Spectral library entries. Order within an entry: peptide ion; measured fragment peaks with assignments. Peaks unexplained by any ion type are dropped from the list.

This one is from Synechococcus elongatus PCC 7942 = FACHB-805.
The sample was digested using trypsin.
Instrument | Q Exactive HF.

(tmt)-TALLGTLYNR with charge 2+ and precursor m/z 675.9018
1020.5849 ... 10% <y9>
949.5486 ... 7% <y8>
899.5764 ... 7% <b7>
836.4631 ... 8% <y7>
786.4928 ... 19% <b6>
768.4828 ... 9% <b6-18>
723.3782 ... 10% <y6>
685.4444 ... 13% <b5>
628.4233 ... 12% <b4>
515.3395 ... 24% <b3>
402.2554 ... 22% <b2>
331.2181 ... 18% <b1>
303.2231 ... 10% <a1>
272.1355 ... 13% <y2-17>
230.1705 ... 100% <cleaved tag>
175.1192 ... 86% <y1>
158.0927 ... 26% <y1-17>
136.0759 ... 98% <Imm-Y>
112.0874 ... 14% <Imm-R-17>
How sure: 0.99

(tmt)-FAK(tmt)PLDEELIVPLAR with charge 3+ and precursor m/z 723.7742
1364.7810 ... 19% <y12>
1039.6167 ... 19% <y9>
807.9795 ... 10% <b10(2+)>
781.5296 ... 9% <y7>
751.4373 ... 25% <b9(2+)>
694.8951 ... 33% <b8(2+)>
668.4457 ... 8% <y6>
630.3773 ... 8% <b7(2+)>
565.8526 ... 29% <b6(2+)>
555.3619 ... 9% <y5>
456.2931 ... 21% <y4>
448.2757 ... 9% <b2>
439.2671 ... 11% <y4-17>
403.2708 ... 15% <b3(2+)>
377.2388 ... 14% <b1>
282.1815 ... 7% <internal-PLA>
230.1705 ... 100% <cleaved tag>
175.1193 ... 49% <y1>
158.0927 ... 10% <y1-17>
120.0813 ... 7% <Imm-F>
How sure: 0.99

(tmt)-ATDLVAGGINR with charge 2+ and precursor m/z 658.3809
914.5117 ... 14% <b8>
799.4793 ... 22% <y8>
729.4344 ... 12% <b5>
630.3648 ... 15% <b4>
517.2822 ... 23% <b3>
301.2075 ... 12% <b1>
273.2124 ... 9% <a1>
272.1353 ... 10% <y2-17>
230.1705 ... 100% <cleaved tag>
175.1192 ... 88% <y1>
158.0926 ... 28% <y1-17>
112.0874 ... 14% <Imm-R-17>
How sure: 0.99

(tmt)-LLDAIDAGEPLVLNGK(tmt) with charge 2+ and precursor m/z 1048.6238
1526.8882 ... 3% <y13 13C>
1525.8821 ... 3% <y13>
1454.8409 ... 3% <y12>
1437.8250 ... 3% <y12-17>
1341.7594 ... 5% <y11>
1338.7606 ... 3% <b11 13C>
1337.7581 ... 3% <b11>
1227.7347 ... 7% <y10 13C>
1226.7330 ... 7% <y10>
1155.6941 ... 5% <y9>
1127.6154 ... 19% <b9>
1099.6143 ... 4% <a9>
998.5712 ... 9% <b8>
969.6304 ... 25% <y7>
952.6051 ... 3% <y7-17>
941.5518 ... 8% <b7>
870.5142 ... 32% <b6>
759.4929 ... 10% <y5>
755.4867 ... 12% <b5>
727.4918 ... 5% <a5>
660.4247 ... 23% <y4>
642.4026 ... 28% <b4>
614.4067 ... 3% <a4>
571.3657 ... 69% <b3>
547.3406 ... 23% <y3>
530.3133 ... 3% <y3-17>
456.3386 ... 18% <b2>
433.2975 ... 25% <y2>
428.3439 ... 4% <a2>
376.2759 ... 25% <y1>
343.2545 ... 41% <b1>
315.2596 ... 20% <a1>
310.2126 ... 7% <internal-PLV>
300.1554 ... 4% <internal-LDA>
258.1087 ... 3% <internal-AGE>
230.1705 ... 100% <cleaved tag>
229.1186 ... 4% <internal-LD>
227.1027 ... 2% <internal-EP>
211.1443 ... 10% <internal-PL>
187.0716 ... 4% <internal-DA>
183.1495 ... 9% <internal-PL-28>
How sure: 0.99

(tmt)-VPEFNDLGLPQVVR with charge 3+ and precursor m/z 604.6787
1101.5779 ... 10% <b8>
996.5835 ... 5% <y9>
931.4722 ... 50% <b6>
914.4465 ... 4% <b6-17>
881.5570 ... 10% <y8>
816.4451 ... 6% <b5>
768.4727 ... 69% <y7>
711.4510 ... 8% <y6>
702.4023 ... 24% <b4>
684.3923 ... 4% <b4-18>
674.4075 ... 7% <a4>
598.3672 ... 100% <y5>
581.3408 ... 13% <y5-17>
555.3342 ... 74% <b3>
527.3396 ... 11% <a3>
501.3145 ... 12% <y4>
484.2876 ... 4% <y4-17>
426.2913 ... 3% <b2>
424.2554 ... 7% <internal-PQVV>
377.1456 ... 9% <internal-FND>
374.1712 ... 3% <internal-PEF>
373.2559 ... 10% <y3>
356.2294 ... 4% <y6(2+)>
329.2386 ... 92% <b1>
325.1870 ... 28% <internal-PQV>
301.2438 ... 29% <a1>
299.6875 ... 17% <y5(2+)>
291.1741 ... 4% <y5-17(2+)>
286.1400 ... 3% <internal-DLG>
274.1873 ... 6% <y2>
262.1187 ... 10% <internal-FN>
257.1610 ... 5% <y2-17>
230.1704 ... 46% <cleaved tag>
230.0773 ... 12% <internal-ND>
229.1183 ... 3% <internal-DL>
227.1027 ... 10% <internal-PE>
226.1187 ... 45% <internal-PQ>
202.0824 ... 3% <internal-ND-28>
201.1235 ... 6% <internal-DL-28>
199.1080 ... 4% <internal-PE-28>
198.1238 ... 7% <internal-PQ-28>
175.1191 ... 39% <y1>
158.0925 ... 7% <y1-17>
120.0811 ... 70% <Imm-F>
112.0874 ... 4% <Imm-R-17>
How sure: 0.99

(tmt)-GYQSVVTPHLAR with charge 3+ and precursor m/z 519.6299
863.4824 ... 7% <b6>
793.4681 ... 29% <y7>
764.4141 ... 34% <b5>
746.4026 ... 7% <b5-18>
736.4198 ... 17% <a5>
694.3998 ... 26% <y6>
665.3456 ... 80% <b4>
647.3351 ... 42% <b4-18>
637.3509 ... 20% <a4>
593.3519 ... 69% <y5>
578.3138 ... 50% <b3>
576.3248 ... 9% <y5-17>
550.3194 ... 10% <a3>
496.2990 ... 21% <y4>
479.2724 ... 7% <y4-17>
450.2552 ... 38% <b2>
422.2602 ... 11% <a2>
359.2401 ... 23% <y3>
348.2032 ... 7% <internal-PHL>
297.1797 ... 17% <y5(2+)>
287.1918 ... 11% <b1>
251.1504 ... 16% <internal-HL>
248.6534 ... 28% <y4(2+)>
246.1562 ... 12% <y2>
235.1191 ... 42% <internal-PH>
230.1704 ... 100% <cleaved tag>
223.1555 ... 8% <internal-HL-28>
207.1243 ... 8% <internal-PH-28>
201.1235 ... 8% <internal-VT>
175.1192 ... 70% <y1>
158.0926 ... 18% <y1-17>
136.0759 ... 36% <Imm-Y>
112.0874 ... 10% <Imm-R-17>
110.0718 ... 65% <Imm-H>
How sure: 0.99